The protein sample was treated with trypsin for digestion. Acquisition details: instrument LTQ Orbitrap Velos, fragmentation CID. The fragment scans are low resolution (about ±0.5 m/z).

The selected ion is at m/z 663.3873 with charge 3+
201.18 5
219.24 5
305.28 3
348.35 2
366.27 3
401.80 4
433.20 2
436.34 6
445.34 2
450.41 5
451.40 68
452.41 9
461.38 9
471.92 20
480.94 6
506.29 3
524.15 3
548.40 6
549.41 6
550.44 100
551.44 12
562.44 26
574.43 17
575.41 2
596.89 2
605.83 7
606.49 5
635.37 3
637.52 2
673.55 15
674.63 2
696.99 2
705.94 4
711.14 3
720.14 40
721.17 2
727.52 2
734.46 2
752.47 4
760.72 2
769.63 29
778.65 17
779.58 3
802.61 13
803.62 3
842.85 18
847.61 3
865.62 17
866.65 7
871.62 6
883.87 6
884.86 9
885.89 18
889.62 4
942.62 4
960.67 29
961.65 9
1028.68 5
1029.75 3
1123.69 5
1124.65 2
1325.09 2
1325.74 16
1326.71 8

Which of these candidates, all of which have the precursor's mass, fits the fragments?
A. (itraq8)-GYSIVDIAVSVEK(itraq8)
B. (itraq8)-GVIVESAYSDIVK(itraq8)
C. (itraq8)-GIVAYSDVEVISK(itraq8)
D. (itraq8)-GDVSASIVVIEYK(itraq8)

Answer: B

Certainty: very high
Ion assignments: [(436.34, "b6-H2O²⁺"), (451.40, "y1"), (452.41, "y1 iso1"), (461.38, "b2"), (471.92, "b7-H2O²⁺"), (480.94, "b7²⁺"), (550.44, "y2"), (551.44, "y2 iso1"), (562.44, "b8²⁺"), (574.43, "b3"), (575.41, "b3 iso1"), (596.89, "b9-H2O²⁺"), (605.83, "b9²⁺"), (673.55, "b4"), (674.63, "b4 iso1"), (720.14, "b11²⁺"), (769.63, "b12²⁺"), (778.65, "y4"), (779.58, "y4 iso1"), (802.61, "b5"), (803.62, "b5 iso1"), (847.61, "y5-H2O"), (865.62, "y5"), (866.65, "y5 iso1"), (871.62, "b6-H2O"), (889.62, "b6"), (942.62, "b7-H2O"), (960.67, "b7"), (961.65, "b7 iso1"), (1028.68, "y6"), (1029.75, "y6 iso1"), (1123.69, "b8"), (1124.65, "b8 iso1"), (1325.74, "b10"), (1326.71, "b10 iso1")]